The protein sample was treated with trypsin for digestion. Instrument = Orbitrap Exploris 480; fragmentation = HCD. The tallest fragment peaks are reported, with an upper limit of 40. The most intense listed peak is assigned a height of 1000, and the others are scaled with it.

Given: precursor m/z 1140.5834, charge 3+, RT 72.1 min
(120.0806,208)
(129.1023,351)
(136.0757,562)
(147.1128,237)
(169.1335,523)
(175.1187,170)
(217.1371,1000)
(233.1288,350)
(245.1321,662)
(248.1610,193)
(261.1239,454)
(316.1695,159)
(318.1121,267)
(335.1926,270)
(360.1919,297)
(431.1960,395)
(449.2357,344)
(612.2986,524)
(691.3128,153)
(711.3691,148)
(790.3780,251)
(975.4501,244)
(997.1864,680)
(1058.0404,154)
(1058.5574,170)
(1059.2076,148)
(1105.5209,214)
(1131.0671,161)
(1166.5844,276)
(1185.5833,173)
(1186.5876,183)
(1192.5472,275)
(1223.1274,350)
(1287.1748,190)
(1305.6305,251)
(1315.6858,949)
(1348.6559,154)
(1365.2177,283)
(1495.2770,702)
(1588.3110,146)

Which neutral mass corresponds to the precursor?
By the relation M = (m/z − 1.00728) × 3, M is 3418.728 Da.

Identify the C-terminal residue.
Lysine, written K.

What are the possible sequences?
1. IMADPYVGKLAFFRVYSGVLSSGSYVYNSTK [99%]

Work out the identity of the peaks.
147.1128 (y1), 248.1610 (y2), 335.1926 (y3), 449.2357 (y4), 612.2986 (y5), 711.3691 (y6), 1105.5209 (y10), 1192.5472 (y11), 1305.6305 (y12), 1131.0671 (y20 2+), 1166.5844 (y21 2+), 1223.1274 (y22 2+), 1287.1748 (y23 2+), 1315.6858 (y24 2+), 1365.2177 (y25 2+), 1495.2770 (y27 2+), 1588.3110 (y29 2+), 1059.2076 (y29 3+), 245.1321 (b2), 316.1695 (b3), 431.1960 (b4), 691.3128 (b6), 790.3780 (b7), 129.1023 (y1-H2O), 217.1371 (a2), 233.1288 (internal PY-CO), 261.1239 (internal PY), 318.1121 (internal MAD), 360.1919 (internal PYV), 120.0806 (imm(F)), 136.0757 (imm(Y))